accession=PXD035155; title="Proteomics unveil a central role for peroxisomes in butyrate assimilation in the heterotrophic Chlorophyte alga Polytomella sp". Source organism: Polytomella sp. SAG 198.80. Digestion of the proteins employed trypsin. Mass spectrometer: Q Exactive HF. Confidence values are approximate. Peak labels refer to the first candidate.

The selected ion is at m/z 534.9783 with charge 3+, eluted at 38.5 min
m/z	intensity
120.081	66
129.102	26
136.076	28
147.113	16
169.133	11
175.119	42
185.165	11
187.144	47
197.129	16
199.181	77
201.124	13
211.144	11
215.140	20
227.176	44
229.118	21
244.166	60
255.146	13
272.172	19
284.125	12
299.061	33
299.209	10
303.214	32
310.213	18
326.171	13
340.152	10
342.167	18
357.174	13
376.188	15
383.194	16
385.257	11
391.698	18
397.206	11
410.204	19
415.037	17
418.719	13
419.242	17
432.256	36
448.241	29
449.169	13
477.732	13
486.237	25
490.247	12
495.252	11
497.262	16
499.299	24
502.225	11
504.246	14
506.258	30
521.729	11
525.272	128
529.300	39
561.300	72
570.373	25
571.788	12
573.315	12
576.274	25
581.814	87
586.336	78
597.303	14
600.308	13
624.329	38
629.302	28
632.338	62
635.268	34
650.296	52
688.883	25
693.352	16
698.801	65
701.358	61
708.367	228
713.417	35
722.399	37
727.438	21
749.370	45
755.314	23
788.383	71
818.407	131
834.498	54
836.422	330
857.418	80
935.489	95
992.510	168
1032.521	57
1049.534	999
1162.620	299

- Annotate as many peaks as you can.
  120.08: imm F, 175.12: y1, 187.14: int(LT-CO), 197.13: int(LT-H2O), 199.18: a2, 215.14: int(LT), 227.18: b2, 303.21: y2, 410.20: y6-NH3 2+, 418.72: y6 2+, 432.26: y3, 525.27: y9 2+, 529.30: prec-NH3 3+, 561.30: y4, 581.81: y10 2+, 632.34: y11 2+, 688.88: y12 2+, 708.37: y5, 818.41: y6-H2O, 836.42: y6, 935.49: y7, 992.51: y8, 1049.53: y9, 1162.62: y10

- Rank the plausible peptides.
  LLLTLGGVQFEEKR
P(correct): 0.99
Likely also present: QVEFYFSDSNLPR/3 at m/z 534.59, with 272.17: y2, 357.17: b3, 385.26: y3, 499.30: y4, 504.25: b4, 701.36: y6